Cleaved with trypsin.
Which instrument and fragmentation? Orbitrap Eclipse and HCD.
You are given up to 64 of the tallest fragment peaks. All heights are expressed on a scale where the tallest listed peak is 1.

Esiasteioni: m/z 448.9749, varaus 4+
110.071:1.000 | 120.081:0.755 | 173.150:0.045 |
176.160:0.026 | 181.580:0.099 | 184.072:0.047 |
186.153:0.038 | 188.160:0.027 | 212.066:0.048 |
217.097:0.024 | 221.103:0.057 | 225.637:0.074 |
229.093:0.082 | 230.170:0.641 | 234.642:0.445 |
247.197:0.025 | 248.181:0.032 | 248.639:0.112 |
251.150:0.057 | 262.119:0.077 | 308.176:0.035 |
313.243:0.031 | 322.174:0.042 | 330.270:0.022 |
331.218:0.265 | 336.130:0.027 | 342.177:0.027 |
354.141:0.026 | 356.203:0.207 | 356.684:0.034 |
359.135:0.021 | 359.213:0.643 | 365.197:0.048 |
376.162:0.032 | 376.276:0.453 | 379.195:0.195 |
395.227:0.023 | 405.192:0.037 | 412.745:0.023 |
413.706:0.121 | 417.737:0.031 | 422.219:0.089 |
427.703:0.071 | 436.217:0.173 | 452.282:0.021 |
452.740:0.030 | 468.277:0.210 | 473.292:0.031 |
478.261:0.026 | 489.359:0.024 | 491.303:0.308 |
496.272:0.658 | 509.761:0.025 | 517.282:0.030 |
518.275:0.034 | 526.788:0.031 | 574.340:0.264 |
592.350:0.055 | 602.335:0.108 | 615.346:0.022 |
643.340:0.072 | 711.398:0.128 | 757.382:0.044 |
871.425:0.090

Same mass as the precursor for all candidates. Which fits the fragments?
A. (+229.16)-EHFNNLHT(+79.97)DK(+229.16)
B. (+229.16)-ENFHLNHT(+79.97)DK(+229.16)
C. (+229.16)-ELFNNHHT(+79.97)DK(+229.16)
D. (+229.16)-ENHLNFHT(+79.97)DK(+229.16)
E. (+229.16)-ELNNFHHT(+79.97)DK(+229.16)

(+229.16)-EHFNNLHT(+79.97)DK(+229.16), choice A.

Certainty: 99%
Identified fragments: {"H immonium": 110.071, "F immonium": 120.081, "internal NN": 229.093, "whole tag": 230.170, "b2++": 248.639, "internal LH": 251.150, "internal FN": 262.119, "b3++": 322.174, "a1": 331.218, "internal NNL": 342.177, "y4-H3PO4++": 356.203, "b1": 359.213, "internal FNN": 376.162, "y1": 376.276, "b4++": 379.195, "y4++": 405.192, "y5-H3PO4++": 412.745, "b5-NH3++": 427.703, "b5++": 436.217, "a2": 468.277, "y2-H2O": 473.292, "b2-H2O": 478.261, "y2": 491.303, "b2": 496.272, "y7-H3PO4++": 526.788, "y3-H3PO4": 574.340, "a3": 615.346, "b3": 643.340, "y4-H3PO4": 711.398, "b4": 757.382, "b5": 871.425}